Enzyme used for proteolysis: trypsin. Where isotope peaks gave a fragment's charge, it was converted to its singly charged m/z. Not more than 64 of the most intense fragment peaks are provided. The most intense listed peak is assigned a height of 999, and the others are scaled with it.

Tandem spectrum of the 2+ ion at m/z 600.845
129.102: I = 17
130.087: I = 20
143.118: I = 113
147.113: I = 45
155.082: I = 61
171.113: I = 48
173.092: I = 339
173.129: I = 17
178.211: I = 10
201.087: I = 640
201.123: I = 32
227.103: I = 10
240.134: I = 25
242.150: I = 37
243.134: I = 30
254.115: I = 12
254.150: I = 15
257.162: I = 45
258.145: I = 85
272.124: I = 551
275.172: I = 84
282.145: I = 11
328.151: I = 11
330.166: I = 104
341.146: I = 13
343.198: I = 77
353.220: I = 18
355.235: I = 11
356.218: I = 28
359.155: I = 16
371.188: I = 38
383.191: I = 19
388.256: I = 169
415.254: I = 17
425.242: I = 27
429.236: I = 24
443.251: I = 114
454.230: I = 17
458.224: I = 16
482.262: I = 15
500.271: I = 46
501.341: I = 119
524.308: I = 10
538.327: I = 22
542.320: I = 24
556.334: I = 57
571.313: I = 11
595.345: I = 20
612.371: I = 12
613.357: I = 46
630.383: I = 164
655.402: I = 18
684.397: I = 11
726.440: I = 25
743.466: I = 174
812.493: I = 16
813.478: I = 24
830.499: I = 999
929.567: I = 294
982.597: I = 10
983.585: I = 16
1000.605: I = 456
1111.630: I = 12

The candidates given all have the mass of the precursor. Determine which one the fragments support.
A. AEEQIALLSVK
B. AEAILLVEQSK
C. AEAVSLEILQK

Which one? C, AEAVSLEILQK.

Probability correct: 99%
Ions assigned: 830.499 (y7), 201.087 (b2), 272.124 (b3), 1000.605 (y9), 173.092 (a2), 929.567 (y8), 743.466 (y6), 388.256 (y3), 630.383 (y5), 501.341 (y4), 443.251 (internal SLEI), 143.118 (internal AV-CO), 330.166 (internal SLE), 258.145 (y2-NH3), 275.172 (y2), 343.198 (a4), 171.113 (internal AV), 613.357 (y5-NH3), 147.113 (y1), 257.162 (y2-H2O), 371.188 (b4), 242.150 (internal LQ), 201.123 (internal SL), 243.134 (internal LE), 356.218 (internal LEI), 726.440 (y6-NH3), 429.236 (internal VSLE), 813.478 (y7-NH3), 130.087 (y1-NH3), 173.129 (internal SL-CO), 129.102 (y1-H2O), 983.585 (y9-NH3), 458.224 (b5), 812.493 (y7-H2O), 1111.630 (y10-H2O), 254.115 (b3-H2O), 612.371 (y5-H2O), 355.235 (internal ILQ), 571.313 (b6), 982.597 (y9-H2O)